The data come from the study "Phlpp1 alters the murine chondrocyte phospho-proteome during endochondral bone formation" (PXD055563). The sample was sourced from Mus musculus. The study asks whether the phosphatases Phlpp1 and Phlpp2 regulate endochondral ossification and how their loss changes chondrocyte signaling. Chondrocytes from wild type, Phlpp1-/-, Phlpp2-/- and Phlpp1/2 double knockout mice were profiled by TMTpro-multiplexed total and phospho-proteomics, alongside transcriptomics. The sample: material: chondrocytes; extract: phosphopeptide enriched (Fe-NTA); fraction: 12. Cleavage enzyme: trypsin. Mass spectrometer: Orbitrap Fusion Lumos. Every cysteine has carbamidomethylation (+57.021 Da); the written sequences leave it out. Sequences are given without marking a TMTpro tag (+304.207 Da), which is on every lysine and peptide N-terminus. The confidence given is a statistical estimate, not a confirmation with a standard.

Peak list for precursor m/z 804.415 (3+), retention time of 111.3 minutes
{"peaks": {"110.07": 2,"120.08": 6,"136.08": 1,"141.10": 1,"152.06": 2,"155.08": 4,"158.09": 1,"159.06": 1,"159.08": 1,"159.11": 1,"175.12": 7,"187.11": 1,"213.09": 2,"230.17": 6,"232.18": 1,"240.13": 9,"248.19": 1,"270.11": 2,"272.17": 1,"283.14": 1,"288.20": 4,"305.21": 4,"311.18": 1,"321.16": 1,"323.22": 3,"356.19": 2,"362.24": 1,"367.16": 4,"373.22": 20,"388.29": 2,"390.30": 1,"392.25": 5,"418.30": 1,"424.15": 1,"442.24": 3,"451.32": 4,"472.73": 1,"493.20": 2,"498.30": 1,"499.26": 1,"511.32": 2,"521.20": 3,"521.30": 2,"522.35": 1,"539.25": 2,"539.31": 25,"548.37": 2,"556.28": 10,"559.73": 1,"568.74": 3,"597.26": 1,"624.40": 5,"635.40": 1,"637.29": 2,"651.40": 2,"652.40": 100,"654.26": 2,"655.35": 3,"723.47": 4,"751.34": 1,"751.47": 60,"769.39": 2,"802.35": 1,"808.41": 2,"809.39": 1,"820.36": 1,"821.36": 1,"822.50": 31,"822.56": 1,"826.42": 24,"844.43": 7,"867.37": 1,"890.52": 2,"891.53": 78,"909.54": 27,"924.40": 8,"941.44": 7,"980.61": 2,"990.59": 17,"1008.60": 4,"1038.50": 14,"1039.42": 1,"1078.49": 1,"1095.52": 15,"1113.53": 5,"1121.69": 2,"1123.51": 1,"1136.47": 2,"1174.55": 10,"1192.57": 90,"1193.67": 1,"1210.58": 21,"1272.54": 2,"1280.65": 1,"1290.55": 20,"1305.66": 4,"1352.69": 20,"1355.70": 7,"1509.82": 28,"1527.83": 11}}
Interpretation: SFLVASVLPGPDGNVNS(+79.97)PTR
Confidence: near certain, 99%
Next best: nothing close
Molecular formula: C97[13C]7H169N26[15N]2O35P; Explained intensity: 76%; Bonds covered: 15 of 19; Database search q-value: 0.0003; Taxon: Mus musculus; Observed mass: 2410.223 Da; Order taken from the database: P9-G10, N14-V15, N16-S17, P18-T19
Annotation: {"b3": 652.40, "y12-H3PO4": 1192.57, "b6-H2O": 891.53, "b4": 751.47, "b5": 822.50, "b6": 909.54, "b2": 539.31, "y8-H3PO4": 826.42, "y12": 1290.55, "y3": 373.22, "b7-H2O": 990.59, "y11-H3PO4": 1095.52, "y10-H3PO4": 1038.50, "y5-H3PO4": 556.28, "y8": 924.40, "y9-H3PO4": 941.44, "y1": 175.12, "immonium F": 120.08, "b1": 392.25, "a3": 624.40, "b7": 1008.60, "y13-H3PO4": 1305.66, "a4": 723.47, "internal PG": 155.08, "internal PGPD": 367.16, "whole tag": 305.21, "y4-H3PO4": 442.24, "y6-H3PO4": 655.35, "y10^2": 568.74, "y10": 1136.47, "y5": 654.26, "b8": 1121.69, "internal GPD": 270.11, "y3-NH3": 356.19, "y7-H3PO4": 769.39, "a7": 980.61, "a2": 511.32, "internal PD": 213.09, "b2-H2O": 521.30, "y12-H2O": 1272.54, "y9": 1039.42, "internal SV-CO": 159.11, "internal AS": 159.08, "y7": 867.37, "y1-NH3": 158.09, "internal SV": 187.11, "y10-H2O^2": 559.73}